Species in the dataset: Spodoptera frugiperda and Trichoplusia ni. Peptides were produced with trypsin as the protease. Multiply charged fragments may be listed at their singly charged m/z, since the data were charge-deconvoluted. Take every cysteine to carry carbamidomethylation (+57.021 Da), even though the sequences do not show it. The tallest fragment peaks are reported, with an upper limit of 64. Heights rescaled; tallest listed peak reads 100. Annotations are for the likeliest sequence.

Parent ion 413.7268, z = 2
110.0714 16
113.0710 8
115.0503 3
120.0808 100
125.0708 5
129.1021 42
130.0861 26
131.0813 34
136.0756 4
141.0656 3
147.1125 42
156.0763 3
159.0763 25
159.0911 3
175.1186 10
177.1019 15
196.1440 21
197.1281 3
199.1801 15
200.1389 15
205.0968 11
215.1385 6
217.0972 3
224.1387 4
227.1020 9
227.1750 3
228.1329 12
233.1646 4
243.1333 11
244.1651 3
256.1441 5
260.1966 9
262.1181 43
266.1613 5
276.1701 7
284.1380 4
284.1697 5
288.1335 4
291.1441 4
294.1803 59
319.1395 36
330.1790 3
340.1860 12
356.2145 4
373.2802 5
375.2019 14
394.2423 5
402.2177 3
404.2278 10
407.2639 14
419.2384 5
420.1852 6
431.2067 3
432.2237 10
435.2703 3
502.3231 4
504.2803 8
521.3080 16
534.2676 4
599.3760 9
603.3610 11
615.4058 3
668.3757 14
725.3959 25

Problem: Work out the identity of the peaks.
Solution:
ion	m/z
y1+ +K	147.1125
y2+ +F	294.1803
y3+ +I	407.2639
y4+ +N	521.3080
y5+ +F	668.3757
y6+ +G	725.3959
b2+ +TG	159.0763
b4+ +FN	420.1852
y1-H2O+	129.1021
y1-NH3+	130.0861
y2-H2O+	276.1701
y4-NH3+	504.2803
b2-H2O+	141.0656
b3-H2O+	288.1335
a2+	131.0813
internal GF-CO	177.1019
internal NI-CO	200.1389
internal GF	205.0968
internal NI	228.1329
internal FN	262.1181
internal GFN	319.1395
internal FNI	375.2019
internal GFNI	432.2237
immonium F	120.0808

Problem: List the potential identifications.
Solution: TGFNIFK (99%)

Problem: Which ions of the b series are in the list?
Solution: b2 and b4.

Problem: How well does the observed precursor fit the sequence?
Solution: The calculated value is m/z 413.7265, and the resulting error is +0.7 ppm.

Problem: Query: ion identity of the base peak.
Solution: What appears at m/z 120.0808 is immonium F, namely the immonium ion of phenylalanine.

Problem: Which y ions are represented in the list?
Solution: y1, y2, y3, y4, y5 and y6.